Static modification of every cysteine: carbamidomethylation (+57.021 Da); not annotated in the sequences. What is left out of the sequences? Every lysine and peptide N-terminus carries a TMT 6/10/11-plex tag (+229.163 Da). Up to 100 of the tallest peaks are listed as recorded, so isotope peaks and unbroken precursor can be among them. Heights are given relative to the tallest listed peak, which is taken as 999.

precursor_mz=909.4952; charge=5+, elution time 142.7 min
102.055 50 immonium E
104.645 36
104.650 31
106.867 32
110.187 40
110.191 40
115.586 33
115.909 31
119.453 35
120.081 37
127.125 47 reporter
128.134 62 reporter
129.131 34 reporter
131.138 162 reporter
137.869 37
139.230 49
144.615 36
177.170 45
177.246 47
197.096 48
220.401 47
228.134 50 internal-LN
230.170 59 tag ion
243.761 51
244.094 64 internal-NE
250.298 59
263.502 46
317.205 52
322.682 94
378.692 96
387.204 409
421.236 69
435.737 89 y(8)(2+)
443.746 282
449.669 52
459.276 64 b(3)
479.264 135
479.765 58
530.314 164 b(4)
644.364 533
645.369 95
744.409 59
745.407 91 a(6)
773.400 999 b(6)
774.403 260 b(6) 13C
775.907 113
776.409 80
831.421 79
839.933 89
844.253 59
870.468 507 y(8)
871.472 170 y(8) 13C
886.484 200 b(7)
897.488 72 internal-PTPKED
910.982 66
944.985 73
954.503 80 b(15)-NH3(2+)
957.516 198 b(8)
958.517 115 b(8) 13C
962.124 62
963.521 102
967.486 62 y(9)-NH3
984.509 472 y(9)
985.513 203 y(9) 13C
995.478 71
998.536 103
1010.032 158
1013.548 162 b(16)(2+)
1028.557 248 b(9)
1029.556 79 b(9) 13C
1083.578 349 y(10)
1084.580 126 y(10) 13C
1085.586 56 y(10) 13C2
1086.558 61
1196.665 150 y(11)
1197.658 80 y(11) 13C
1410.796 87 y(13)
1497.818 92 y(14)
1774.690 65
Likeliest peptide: AGTANELAAPTPKEDTPAGQQAQLNLSTLLVNPEGPTLTR
Confidence: 90%
Competing matches: -
Chemical formula: C191[13C]8H330N52[15N]2O66 | Theoretical neutral mass: 4542.4335 Da | Precursor error: +1.3 ppm | Intensity explained: 59% | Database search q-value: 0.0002 | Protein match: Fatty acid synthase (FASN, A0ABI7YDG3) | Position in protein: 2350-2389 | Organism: Felis catus | Residues the ladder does not order: A1-T3, N5-E6, P10-T16, P17-L26, T28-L29, P33-R40

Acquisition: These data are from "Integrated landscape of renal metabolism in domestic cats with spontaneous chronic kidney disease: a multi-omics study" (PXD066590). Sample origin: Felis catus. Sample details: material: kidney medulla. The peptides come from proteins digested with trypsin. Spectrometer: Orbitrap Fusion Lumos.